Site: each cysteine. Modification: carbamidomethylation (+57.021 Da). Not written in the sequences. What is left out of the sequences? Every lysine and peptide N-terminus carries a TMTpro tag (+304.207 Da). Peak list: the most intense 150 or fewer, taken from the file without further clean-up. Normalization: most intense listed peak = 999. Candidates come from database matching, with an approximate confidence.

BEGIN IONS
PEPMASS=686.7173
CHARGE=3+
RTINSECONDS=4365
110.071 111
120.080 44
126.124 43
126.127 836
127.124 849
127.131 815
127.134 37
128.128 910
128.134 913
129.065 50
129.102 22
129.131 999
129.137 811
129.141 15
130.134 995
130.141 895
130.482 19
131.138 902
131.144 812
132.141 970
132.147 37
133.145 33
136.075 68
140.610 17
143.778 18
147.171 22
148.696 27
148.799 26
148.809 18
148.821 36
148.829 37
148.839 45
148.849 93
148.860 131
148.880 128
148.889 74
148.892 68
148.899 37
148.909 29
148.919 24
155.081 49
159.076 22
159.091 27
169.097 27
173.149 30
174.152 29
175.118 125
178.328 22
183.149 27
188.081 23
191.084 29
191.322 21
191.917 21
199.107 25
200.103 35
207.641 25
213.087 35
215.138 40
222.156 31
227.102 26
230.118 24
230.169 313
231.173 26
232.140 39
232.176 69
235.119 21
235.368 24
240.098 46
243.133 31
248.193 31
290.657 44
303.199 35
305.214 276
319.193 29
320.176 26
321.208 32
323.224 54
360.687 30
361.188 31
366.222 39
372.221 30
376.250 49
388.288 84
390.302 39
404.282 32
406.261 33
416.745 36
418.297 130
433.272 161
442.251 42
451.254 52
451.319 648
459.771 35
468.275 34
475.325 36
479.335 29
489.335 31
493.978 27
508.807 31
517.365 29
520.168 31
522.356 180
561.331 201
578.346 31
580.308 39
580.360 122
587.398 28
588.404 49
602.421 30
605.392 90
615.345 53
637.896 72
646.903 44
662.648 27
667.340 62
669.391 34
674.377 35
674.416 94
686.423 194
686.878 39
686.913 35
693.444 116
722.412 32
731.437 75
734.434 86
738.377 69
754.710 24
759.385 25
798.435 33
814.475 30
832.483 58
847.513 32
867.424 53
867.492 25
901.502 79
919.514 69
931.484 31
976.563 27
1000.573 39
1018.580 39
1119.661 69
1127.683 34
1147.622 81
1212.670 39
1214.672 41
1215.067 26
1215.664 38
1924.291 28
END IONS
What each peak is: y1+ at 451.32; y2+ at 522.36; y3+ at 669.39; y4+ at 798.44; b1+ at 433.27; b2+ at 561.33; b3+ at 674.42; b4+ at 731.44; b5+ at 832.48; b6+ at 919.51; b7+ at 1018.58; b8+ at 1147.62; y3-CH4SO+ at 605.39; y4-CH4SO+ at 734.43; y5-CH4SO+ at 847.51; y6-CH4SO+ at 976.56; b5-H2O+ at 814.48; b6-H2O+ at 901.50; b7-H2O+ at 1000.57; cleaved tag at 305.21; reporter at 126.12; reporter at 126.13; reporter at 127.12; reporter at 127.13; reporter at 127.13; reporter at 128.13; reporter at 128.13; reporter at 129.13; reporter at 129.14; reporter at 129.14; reporter at 130.13; reporter at 130.14; reporter at 131.14; reporter at 131.14; reporter at 132.14; reporter at 132.15; reporter at 133.15
First choice: QQLGTSVELEM[+15.9949]AK (99%)
Modifications: oxidation on M11
Calculated mass: 2057.1324 Da
Precursor mass error: -1.1 ppm
Intensity explained: 72%
Backbone bonds with an ion: 12 of 12
Protein match: Tropomodulin-3 (Tmod3, Q9JHJ0)
Location: 295-307
Taxon: Mus musculus
Observed mass: 2057.130 Da

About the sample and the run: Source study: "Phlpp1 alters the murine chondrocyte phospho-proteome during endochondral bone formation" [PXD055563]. Sample origin: Mus musculus. Recorded for this sample: material: chondrocytes; extract: total protein (unenriched); fraction: 12. Digestion was done with trypsin. Acquired on Orbitrap Fusion Lumos.